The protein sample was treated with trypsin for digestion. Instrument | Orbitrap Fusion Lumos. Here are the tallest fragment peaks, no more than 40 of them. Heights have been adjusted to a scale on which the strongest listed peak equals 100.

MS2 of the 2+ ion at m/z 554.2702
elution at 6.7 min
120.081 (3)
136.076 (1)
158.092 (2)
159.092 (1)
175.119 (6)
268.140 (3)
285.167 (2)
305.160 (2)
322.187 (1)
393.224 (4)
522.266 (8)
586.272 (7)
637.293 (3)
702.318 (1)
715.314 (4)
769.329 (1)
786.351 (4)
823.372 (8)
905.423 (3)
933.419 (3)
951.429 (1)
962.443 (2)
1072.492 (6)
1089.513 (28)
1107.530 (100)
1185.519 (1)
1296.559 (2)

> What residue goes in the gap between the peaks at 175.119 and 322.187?
The spacing comes out at 147.068. That corresponds to phenylalanine (F), residue mass 147.068.

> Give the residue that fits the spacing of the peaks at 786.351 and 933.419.
Measured gap 147.068 versus residue mass 147.068: a match to phenylalanine (F).

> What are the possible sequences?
{"QRWDEAFR": 0.99}

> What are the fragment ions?
175.119 → y1
322.187 → y2
393.224 → y3
522.266 → y4
637.293 → y5
823.372 → y6
285.167 → b2
586.272 → b4
715.314 → b5
786.351 → b6
933.419 → b7
158.092 → y1-NH3
305.160 → y2-NH3
962.443 → y7-NH3
268.140 → b2-NH3
769.329 → b6-NH3
905.423 → a7
1107.530 → p
120.081 → imm F
159.092 → imm W

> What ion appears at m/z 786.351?
The ion b6 gives the peak at m/z 786.351; it corresponds to the first 6 residues (QRWDEA), charge 1+.

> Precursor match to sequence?
The theoretical m/z is 554.2701, which gives an error of +0.1 ppm.